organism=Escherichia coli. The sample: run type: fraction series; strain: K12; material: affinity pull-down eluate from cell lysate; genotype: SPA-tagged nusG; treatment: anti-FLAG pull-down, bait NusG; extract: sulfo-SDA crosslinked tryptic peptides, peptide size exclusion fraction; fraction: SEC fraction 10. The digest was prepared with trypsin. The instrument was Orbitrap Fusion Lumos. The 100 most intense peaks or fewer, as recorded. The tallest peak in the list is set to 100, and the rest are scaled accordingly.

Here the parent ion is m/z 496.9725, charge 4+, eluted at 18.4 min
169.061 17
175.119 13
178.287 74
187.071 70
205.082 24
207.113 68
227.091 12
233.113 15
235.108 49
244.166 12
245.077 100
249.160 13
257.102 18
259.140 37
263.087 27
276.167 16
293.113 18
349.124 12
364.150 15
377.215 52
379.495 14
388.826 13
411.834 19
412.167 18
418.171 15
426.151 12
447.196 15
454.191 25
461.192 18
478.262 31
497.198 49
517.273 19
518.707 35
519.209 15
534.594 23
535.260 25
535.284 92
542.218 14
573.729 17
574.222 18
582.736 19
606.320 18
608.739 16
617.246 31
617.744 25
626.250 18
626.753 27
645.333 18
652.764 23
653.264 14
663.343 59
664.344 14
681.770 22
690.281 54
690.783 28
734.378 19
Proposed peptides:
  C(+57.02)PFHQGGHDQSAGAGTTTR (confident)
PTMs: carbamidomethylation on C1 | Formula: C80H121N29O29S | Error: +0.2 ppm | Intensity explained: 51% | Bonds covered: 13 of 18 | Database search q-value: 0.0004 | Protein match: Catalase-peroxidase 1 (katG1, Q7A978) | Measured neutral mass: 1983.861 Da | Order not fixed by the main ion series: C1-H4, Q5-G6, G7-H8
Assignments: 175.119: y1+ +R, 276.167: y2+ +T, 377.215: y3+ +T, 478.262: y4+ +T, 535.284: y5+ +G, 606.320: y6+ +A, 663.343: y7+ +G, 734.378: y8+ +A, 542.218: b4+, 364.150: b6++ +QG, 461.192: b8++ +GH, 518.707: b9++ +D, 582.736: b10++ +Q, 388.826: b10+++, 626.250: b11++ +S, 690.281: b13++ +AG, 259.140: y2-NH3+, 517.273: y5-H2O+, 645.333: y7-H2O+, 573.729: b10-H2O++, 574.222: b10-NH3++, 617.246: b11-H2O++, 652.764: b12-H2O++, 681.770: b13-NH3++, 519.209: b9++ isotope, 617.744: b11-H2O++ isotope, 626.753: b11++ isotope, 653.264: b12-H2O++ isotope, 664.344: y7+ isotope, 690.783: b13++ isotope